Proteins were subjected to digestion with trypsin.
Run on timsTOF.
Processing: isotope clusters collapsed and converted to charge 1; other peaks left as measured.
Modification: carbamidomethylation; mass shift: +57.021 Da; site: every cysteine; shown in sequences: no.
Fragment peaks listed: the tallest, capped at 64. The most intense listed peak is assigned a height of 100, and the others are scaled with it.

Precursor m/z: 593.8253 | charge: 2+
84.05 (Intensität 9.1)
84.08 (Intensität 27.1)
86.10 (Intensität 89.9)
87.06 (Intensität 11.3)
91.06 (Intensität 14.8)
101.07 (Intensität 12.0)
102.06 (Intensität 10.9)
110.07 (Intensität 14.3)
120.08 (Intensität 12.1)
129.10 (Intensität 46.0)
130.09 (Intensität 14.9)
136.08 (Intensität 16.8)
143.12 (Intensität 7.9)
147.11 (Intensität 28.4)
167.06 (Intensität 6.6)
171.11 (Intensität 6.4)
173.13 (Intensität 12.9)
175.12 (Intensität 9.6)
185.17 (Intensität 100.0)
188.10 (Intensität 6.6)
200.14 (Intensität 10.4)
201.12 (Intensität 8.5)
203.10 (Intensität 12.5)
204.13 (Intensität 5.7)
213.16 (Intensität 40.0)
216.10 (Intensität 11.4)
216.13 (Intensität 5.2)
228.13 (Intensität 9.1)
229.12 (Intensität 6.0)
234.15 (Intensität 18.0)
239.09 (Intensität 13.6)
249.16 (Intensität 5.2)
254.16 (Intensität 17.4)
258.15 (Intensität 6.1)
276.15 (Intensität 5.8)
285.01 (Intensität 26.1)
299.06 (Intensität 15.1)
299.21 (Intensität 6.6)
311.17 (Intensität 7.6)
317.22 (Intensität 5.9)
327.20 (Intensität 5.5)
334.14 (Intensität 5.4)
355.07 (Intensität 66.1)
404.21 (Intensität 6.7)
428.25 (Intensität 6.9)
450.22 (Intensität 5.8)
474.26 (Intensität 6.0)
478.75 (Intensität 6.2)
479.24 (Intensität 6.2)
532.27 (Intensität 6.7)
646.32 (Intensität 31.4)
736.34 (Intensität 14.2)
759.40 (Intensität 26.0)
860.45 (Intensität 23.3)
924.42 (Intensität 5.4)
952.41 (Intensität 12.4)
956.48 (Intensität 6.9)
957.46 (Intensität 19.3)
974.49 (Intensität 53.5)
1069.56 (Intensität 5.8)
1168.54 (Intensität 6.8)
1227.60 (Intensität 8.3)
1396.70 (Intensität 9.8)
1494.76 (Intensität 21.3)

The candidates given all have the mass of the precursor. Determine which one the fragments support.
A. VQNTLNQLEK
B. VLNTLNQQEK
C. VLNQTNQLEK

B. Count of matched b and y ions: 3 for A, 11 for B and 6 for C.

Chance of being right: 99%
Ions assigned: 84.05 (imm E-H2O) | 84.08 (imm K-NH3) | 86.10 (imm L/I) | 87.06 (imm N) | 101.07 (imm Q) | 102.06 (imm E) | 129.10 (y1-H2O) | 130.09 (y1-NH3) | 147.11 (y1) | 185.17 (a2) | 188.10 (int NT-CO) | 200.14 (int LN-CO) | 213.16 (b2) | 216.10 (int NT) | 228.13 (int LN) | 258.15 (y2-H2O) | 276.15 (y2) | 299.21 (a3) | 327.20 (b3) | 404.21 (y3) | 428.25 (b4) | 478.75 (y8-H2O++) | 479.24 (y8-NH3++) | 532.27 (y4) | 646.32 (y5) | 759.40 (y6) | 860.45 (y7) | 956.48 (y8-H2O) | 957.46 (y8-NH3) | 974.49 (y8) | 1069.56 (y9-H2O)